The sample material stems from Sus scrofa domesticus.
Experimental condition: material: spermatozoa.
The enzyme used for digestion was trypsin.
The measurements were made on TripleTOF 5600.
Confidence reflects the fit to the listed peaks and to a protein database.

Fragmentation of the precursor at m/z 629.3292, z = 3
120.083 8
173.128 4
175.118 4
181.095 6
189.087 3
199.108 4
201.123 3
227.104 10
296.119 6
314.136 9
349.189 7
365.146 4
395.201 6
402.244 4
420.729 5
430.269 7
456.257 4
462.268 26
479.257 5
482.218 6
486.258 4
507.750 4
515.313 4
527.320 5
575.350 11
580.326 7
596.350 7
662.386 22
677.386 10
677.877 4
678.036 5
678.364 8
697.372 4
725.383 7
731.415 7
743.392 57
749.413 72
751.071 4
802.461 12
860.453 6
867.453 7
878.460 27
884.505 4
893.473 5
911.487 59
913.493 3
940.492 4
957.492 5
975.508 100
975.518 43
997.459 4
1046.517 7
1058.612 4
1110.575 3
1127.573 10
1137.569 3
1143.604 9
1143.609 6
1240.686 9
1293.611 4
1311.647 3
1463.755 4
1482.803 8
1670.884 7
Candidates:
1. KISTPSEPAPESSILSSR (0.90)
Modifications: none
Backbone bonds with an ion: 12 of 17
Protein: Calmin (CLMN, A0A8D1V7X1)
Position in protein: 394-411
Observed mass: 1884.966 Da
Residues the ladder does not order: K1-T4, S6-E7
Peak annotations:
| m/z | ion |
|---|---|
| 173.128 | int IS-CO |
| 175.118 | y1 |
| 189.087 | int ST |
| 199.108 | int TP |
| 201.123 | int IS |
| 227.104 | int EP |
| 314.136 | int PSE |
| 349.189 | y3 |
| 420.729 | b8++ |
| 430.269 | b4 |
| 462.268 | y4 |
| 479.257 | y9-H2O++ |
| 527.320 | b5 |
| 575.350 | y5 |
| 596.350 | b6-H2O |
| 662.386 | y6 |
| 725.383 | b7-H2O |
| 731.415 | y7-H2O |
| 743.392 | b7 |
| 749.413 | y7 |
| 860.453 | y8-H2O |
| 878.460 | y8 |
| 893.473 | b9-H2O |
| 911.487 | b9 |
| 957.492 | y9-H2O |
| 975.508 | y9 |
| 1137.569 | b11 |
| 1143.604 | y11 |
| 1293.611 | b13-H2O |
| 1311.647 | b13 |